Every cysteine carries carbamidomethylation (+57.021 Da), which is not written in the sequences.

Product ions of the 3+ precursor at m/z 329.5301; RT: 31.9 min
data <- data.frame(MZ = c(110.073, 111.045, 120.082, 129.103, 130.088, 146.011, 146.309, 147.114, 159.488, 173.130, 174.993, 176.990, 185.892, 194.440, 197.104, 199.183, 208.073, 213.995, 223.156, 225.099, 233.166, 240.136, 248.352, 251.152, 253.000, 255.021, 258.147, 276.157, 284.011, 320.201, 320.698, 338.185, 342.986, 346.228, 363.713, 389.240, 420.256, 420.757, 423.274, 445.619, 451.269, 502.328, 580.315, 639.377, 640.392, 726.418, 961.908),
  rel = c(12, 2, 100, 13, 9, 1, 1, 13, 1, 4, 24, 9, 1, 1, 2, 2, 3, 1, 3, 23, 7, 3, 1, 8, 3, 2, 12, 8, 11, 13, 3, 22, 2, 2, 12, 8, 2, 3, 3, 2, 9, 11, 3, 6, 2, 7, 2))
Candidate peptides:
1. FLSHLIEK, probability 0.99
Chemical formula: C47H75N11O12
Error: +8.9 ppm
Matched intensity: 75%
Bonds covered: 6 of 7
Protein match: Activating signal cointegrator 1 complex subunit 3 (ASCC3, Q8N3C0)
Protein positions: 1783-1790
Protein's organism: Homo sapiens
Observed mass: 985.568 Da
Order not shown by the fragments: S3-H4
Marked peaks:
* 147.114 = y1
* 276.157 = y2
* 389.240 = y3
* 502.328 = y4
* 726.418 = y6
* 363.713 = y6++
* 420.256 = y7++
* 129.103 = y1-H2O
* 130.088 = y1-NH3
* 258.147 = y2-H2O
* 233.166 = a2
* 320.201 = a3
* 197.104 = internal SH-CO
* 223.156 = internal HL-CO
* 225.099 = internal SH
* 251.152 = internal HL
* 338.185 = internal LSH
* 451.269 = internal LSHL
* 110.073 = imm(H)
* 120.082 = imm(F)

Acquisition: Organism of origin: Homo sapiens. The peptides come from proteins digested with trypsin. The experiment used HCD for fragmentation.